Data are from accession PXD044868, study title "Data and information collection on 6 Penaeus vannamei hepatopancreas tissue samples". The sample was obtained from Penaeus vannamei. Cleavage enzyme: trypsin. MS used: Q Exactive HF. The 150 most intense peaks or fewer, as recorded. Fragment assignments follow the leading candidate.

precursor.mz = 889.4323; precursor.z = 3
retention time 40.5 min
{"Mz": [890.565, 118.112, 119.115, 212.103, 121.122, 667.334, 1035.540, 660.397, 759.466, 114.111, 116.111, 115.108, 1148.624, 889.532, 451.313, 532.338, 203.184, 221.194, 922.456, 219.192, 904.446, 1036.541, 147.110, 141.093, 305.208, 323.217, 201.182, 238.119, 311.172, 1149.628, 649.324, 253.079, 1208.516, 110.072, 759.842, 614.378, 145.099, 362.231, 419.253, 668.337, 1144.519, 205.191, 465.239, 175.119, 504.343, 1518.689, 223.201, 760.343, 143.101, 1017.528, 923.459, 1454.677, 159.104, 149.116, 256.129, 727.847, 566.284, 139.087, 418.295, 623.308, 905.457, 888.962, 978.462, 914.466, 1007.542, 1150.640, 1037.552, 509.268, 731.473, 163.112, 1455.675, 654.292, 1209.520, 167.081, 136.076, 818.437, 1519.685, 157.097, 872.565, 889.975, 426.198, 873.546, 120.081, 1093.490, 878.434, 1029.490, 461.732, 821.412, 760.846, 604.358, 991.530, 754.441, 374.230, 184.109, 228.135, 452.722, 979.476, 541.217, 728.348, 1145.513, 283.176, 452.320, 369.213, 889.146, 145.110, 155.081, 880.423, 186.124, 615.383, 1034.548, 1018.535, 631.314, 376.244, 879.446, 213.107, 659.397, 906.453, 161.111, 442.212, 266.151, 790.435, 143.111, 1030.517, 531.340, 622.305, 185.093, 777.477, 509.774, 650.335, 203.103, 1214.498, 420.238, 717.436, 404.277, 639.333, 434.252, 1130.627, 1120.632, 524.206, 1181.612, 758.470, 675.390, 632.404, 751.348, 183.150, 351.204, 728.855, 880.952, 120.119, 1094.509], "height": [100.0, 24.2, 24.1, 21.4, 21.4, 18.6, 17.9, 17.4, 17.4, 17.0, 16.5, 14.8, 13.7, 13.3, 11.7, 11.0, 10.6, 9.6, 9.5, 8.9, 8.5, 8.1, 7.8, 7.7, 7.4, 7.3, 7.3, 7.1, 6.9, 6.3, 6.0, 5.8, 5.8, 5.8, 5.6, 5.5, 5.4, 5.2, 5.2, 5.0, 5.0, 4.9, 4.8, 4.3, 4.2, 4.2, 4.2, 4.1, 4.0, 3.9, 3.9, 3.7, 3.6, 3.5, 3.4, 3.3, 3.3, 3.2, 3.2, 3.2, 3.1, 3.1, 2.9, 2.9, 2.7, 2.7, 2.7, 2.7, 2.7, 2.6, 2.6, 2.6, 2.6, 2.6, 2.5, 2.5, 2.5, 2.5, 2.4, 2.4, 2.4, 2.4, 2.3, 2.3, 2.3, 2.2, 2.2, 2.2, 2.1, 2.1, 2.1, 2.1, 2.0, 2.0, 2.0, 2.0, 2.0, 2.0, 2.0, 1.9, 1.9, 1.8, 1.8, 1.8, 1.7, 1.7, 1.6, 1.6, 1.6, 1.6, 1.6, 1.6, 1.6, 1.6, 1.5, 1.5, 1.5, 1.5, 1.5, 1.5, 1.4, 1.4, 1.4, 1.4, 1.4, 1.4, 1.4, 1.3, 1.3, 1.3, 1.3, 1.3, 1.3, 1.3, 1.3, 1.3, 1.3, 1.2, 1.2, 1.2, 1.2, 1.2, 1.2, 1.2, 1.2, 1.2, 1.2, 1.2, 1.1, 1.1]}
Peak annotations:
y1 +K(+304.21) 451.313
y2 +Y 614.378
y4 +GM(+15.99) 818.437
y5 +C(+57.02) 978.462
y6 +D 1093.490
y7 +N(+0.98) 1208.516
y8(2+) +V 654.292
y10 +PN 1518.689
y10(2+) 759.842
b1 +(+304.21)-C(+57.02) 465.239
b2 +T 566.284
b3 +T 667.334
b5 +PG 821.412
b6 +T 922.456
b7 +L 1035.540
b8 +I 1148.624
y4-CH4SO 754.441
y5-CH4SO 914.466
y6-CH4SO 1029.490
y7-CH4SO 1144.519
y10-CH4SO 1454.677
y10-CH4SO(2+) 727.847
b3-H2O 649.324
b6-H2O 904.446
b7-H2O 1017.528
a3 639.333
a7 1007.542
a8 1120.632
internal TPG-H2O 238.119
internal TPG 256.129
internal PNV 311.172
internal PGTL 369.213
internal PNVN(+0.98) 426.198
imm Y 136.076
tag reporter 114.111
tag reporter 115.108
tag reporter 116.111
tag reporter 118.112
tag reporter 119.115
tag reporter 120.119
tag reporter 121.122
y1 M+1 452.320
y2 M+1 615.383
b3 M+1 668.337
y10-CH4SO(2+) M+1 728.348
y10-CH4SO(2+) M+2 728.855
y10(2+) M+1 760.343
y10(2+) M+2 760.846
b6-H2O M+1 905.457
b6-H2O M+2 906.453
b6 M+1 923.459
b7-H2O M+1 1018.535
b7 M+1 1036.541
b7 M+2 1037.552
y7-CH4SO M+1 1145.513
b8 M+1 1149.628
b8 M+2 1150.640
y7 M+1 1209.520
y10-CH4SO M+1 1455.675
y10 M+1 1519.685
Peptide: (+304.21)-C(+57.02)TTPGTLIPNVN(+0.98)DC(+57.02)GM(+15.99)YK(+304.21) [good, 95%]
Mods: an iTRAQ 8-plex tag on the N-terminus, carbamidomethylation on C1, deamidation on N12, carbamidomethylation on C14, oxidation on M16 and an iTRAQ 8-plex tag on K18 | Formula: C99[13C]14H184N28[15N]2O37S3 | Calculated monoisotopic mass: 2665.3011 Da | Mass error: -9.8 ppm | Matched intensity: 46% | Backbone bonds with an ion: 14 of 17 | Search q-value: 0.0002 | Residues whose order the peaks leave open: P4-G5, P9-N10, G15-M16